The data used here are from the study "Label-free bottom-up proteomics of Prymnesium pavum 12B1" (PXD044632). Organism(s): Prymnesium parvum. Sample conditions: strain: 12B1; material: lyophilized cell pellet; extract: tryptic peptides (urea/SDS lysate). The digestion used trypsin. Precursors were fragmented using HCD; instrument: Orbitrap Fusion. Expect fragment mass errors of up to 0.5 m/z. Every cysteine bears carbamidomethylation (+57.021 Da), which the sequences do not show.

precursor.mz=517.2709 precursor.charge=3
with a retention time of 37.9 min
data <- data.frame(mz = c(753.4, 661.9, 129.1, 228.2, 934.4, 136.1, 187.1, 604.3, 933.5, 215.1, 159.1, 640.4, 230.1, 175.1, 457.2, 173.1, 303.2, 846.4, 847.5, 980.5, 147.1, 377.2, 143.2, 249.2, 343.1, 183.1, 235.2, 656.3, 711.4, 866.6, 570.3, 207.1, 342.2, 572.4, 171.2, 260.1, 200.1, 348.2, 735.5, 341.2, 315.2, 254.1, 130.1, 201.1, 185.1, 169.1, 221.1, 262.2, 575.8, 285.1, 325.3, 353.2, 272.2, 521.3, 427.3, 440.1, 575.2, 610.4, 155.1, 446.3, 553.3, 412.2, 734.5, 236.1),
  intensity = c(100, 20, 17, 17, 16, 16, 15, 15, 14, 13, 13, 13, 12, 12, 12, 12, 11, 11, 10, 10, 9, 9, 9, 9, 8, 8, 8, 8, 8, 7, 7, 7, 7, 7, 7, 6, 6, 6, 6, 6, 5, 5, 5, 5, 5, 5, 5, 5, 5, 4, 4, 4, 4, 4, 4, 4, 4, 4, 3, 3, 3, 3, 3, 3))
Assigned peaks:
m/z 175.1: y1+
m/z 303.2: y2+
m/z 260.1: y4++
m/z 656.3: y5+
m/z 753.4: y6+
m/z 377.2: y6++
m/z 866.6: y7+
m/z 980.5: y8+
m/z 575.8: y10++
m/z 604.3: y11++
m/z 661.9: y12++
m/z 711.4: y13++
m/z 129.1: b2+
m/z 228.2: b3+
m/z 343.1: b4+
m/z 457.2: b6+
m/z 570.3: b7+
m/z 735.5: y6-H2O+
m/z 325.3: b4-H2O+
m/z 200.1: a3+
m/z 315.2: a4+
Likeliest peptide: GAVDGGLNIPHSEKR
P(correct): 0.99
Theoretical neutral mass: 1548.8009 Da
Error: -6.4 ppm
Share of listed intensity explained: 48%
Bonds covered: 12 of 14
Source protein: Large ribosomal subunit protein uL18 C-terminal eukaryotes domain-containing protein (AB1Y20_023237, A0AB34JFM4)
Protein positions: 164-178
Organism: Prymnesium parvum